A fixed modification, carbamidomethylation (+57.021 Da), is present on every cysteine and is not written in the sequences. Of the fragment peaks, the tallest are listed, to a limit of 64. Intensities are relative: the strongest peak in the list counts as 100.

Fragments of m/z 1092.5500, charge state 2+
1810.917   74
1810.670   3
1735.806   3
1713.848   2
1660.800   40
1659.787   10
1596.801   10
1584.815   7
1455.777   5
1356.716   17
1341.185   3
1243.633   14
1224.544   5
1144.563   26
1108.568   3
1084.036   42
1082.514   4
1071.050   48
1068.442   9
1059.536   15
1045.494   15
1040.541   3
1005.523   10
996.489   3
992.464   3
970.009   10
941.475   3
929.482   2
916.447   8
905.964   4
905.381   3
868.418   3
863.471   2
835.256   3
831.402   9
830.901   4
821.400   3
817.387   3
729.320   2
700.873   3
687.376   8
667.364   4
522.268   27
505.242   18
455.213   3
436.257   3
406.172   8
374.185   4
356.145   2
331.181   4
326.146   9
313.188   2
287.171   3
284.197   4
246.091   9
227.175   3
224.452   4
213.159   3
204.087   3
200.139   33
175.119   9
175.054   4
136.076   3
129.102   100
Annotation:
175.119	y1 +R
687.376	y6
916.447	y8 +ND
1045.494	y9 +E
1144.563	y10 +V
1243.633	y11 +V
1356.716	y12 +L
1455.777	y13 +V
1584.815	y14 +E
1713.848	y15 +E
1810.917	y16 +P
905.964	y16^2+
970.009	y17^2+ +K
1005.523	y18^2+ +A
175.054	b1 +(+43.01)-M
246.091	b2 +A
374.185	b3 +K
729.320	b6 +PEE
941.475	b8 +VL
1040.541	b9 +V
996.489	b18-H2O^2+
1084.036	p-NH3^2+
356.145	int(PEE)
455.213	int(PEEV)
667.364	int(PEEVLV)
ID: (+43.01)-MAKPEEVLVVENDQGEVVR
Estimated confidence: confident, 99%
Modifications: carbamylation on the N-terminus
Mass error: -1.7 ppm
Explained intensity: 41%
Protein match: Exportin-1 (XPO1, O14980)
Residues: 424-442
Taxon: Homo sapiens
Measured neutral mass: 2183.085 Da

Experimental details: The sample under study is from Homo sapiens. Recorded for this sample: material: cells; strain: 143B.TK- and its rho0 derivative (mixed); method: SILAC labelling, Q Exactive; silac mix: rho0 cells versus parental 143B.TK- cells. Protein cleavage by trypsin. Fragmentation was done with HCD.